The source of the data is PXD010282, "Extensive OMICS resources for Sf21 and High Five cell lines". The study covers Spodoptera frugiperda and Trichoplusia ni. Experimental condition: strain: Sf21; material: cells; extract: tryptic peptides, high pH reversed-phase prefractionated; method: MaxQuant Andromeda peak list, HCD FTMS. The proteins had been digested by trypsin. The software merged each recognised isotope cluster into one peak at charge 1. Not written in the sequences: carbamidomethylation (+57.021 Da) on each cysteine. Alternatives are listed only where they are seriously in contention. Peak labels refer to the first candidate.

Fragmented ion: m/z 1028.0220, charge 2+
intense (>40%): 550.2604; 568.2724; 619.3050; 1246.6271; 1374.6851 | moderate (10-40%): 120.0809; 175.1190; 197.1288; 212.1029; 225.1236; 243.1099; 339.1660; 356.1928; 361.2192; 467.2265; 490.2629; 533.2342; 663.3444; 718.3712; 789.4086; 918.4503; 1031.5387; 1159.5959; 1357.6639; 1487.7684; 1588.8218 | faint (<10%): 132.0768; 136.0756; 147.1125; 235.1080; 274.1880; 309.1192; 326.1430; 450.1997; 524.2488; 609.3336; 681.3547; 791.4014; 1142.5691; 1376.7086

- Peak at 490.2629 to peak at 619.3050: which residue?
  That is a gap of 129.0421, so it matches glutamate (E) (residue mass 129.0426).

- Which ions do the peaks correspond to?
  y1	175.12
y2	274.19
y3	361.22
y4	490.26
y5	619.31
y6	718.37
y7	789.41
y8	918.45
y9	1031.54
y10	1159.60
y11	1246.63
y12	1374.69
y13	1487.77
y14	1588.82
b2	225.12
b3	339.17
b4	467.23
b5	568.27
b6	681.35
y10-17	1142.57
y12-17	1357.66
b4-17	450.20
b5-18	550.26
b6-18	663.34
b7-18	791.40
a2	197.13
internal NQ	243.11
internal LNQ	356.19

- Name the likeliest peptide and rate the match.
  1. (-17.03)-QLNQTLQSQLEAVEESVR	99%

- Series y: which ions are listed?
  y1, y2, y3, y4, y5, y6, y7, y8, y9, y10, y11, y12, y13 and y14.

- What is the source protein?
  SFRICE_007288 (LOC118263283, A0A2H1V2J8, Spodoptera frugiperda), residues 163 to 180.

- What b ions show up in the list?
  b2, b3, b4, b5 and b6.